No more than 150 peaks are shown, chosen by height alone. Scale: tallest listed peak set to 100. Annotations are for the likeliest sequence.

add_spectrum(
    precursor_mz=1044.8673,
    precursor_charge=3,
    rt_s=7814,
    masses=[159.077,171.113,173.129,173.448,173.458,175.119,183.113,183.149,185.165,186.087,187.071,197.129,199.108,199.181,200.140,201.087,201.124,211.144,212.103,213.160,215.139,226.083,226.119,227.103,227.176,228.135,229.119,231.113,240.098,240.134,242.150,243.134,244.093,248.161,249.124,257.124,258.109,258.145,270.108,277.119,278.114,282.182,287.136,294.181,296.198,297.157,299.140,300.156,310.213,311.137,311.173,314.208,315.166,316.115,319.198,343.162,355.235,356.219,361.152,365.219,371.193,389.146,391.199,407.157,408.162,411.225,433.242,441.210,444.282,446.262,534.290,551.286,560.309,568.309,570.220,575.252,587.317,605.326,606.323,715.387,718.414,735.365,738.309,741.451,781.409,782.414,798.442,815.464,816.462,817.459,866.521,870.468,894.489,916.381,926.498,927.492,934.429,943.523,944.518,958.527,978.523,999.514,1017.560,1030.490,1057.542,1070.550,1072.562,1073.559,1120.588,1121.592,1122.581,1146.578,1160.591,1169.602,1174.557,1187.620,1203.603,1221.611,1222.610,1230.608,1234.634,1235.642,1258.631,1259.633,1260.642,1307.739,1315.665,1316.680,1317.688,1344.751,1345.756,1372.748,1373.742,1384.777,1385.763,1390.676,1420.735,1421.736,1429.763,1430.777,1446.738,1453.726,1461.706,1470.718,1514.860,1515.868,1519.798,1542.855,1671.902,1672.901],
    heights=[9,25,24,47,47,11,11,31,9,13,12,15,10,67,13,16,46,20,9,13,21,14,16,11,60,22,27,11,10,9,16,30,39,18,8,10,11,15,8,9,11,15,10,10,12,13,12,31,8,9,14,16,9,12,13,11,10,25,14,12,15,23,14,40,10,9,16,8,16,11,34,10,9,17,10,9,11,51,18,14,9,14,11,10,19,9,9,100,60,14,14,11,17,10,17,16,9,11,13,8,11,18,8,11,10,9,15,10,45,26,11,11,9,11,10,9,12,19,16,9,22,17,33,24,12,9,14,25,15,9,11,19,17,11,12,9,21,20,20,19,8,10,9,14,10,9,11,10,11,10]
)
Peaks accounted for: 199.181 is a2, 227.176 is b2, 240.134 is internal GLS-H2O, 248.161 is y2, 258.145 is internal GLS, 282.182 is internal PIA, 287.136 is internal ATN, 300.156 is internal GIE, 316.115 is internal GEE, 319.198 is y3, 356.219 is b3, 371.193 is internal GIEA, 433.242 is y4, 534.290 is y5, 560.309 is b5, 568.309 is internal PIATNA, 587.317 is y6-H2O, 605.326 is y6, 715.387 is b13++, 718.414 is y7, 798.442 is y8-NH3, 815.464 is y8, 816.462 is y8 isotope, 817.459 is y8 2nd isotope, 926.498 is y9-NH3, 943.523 is y9, 944.518 is y9 isotope, 1072.562 is y10, 1073.559 is y10 isotope, 1160.591 is b10, 1258.631 is y12, 1259.633 is y12 isotope, 1260.642 is y12 2nd isotope, 1344.751 is a12, 1345.756 is a12 isotope, 1372.748 is b12, 1373.742 is b12 isotope, 1429.763 is b13, 1430.777 is b13 isotope, 1514.860 is a14, 1515.868 is a14 isotope, 1542.855 is b14, 1671.902 is b15, 1672.901 is b15 isotope
Possible peptides:
* LLEFGLSEDRIVGIEAMGEEQPIATNATK as its M+1 isotope, 0.70
Precursor neutral mass: 3131.580 Da (M+1 peak)

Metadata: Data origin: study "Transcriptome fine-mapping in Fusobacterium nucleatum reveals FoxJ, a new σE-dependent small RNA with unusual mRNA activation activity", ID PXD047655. The biological material was derived from Fusobacterium nucleatum subsp. nucleatum ATCC 23726. Sample details: strain: ATCC 23726; material: cells; genome: NZ_CP028109.1. The digestion used trypsin. Instrument: Orbitrap Fusion, HCD.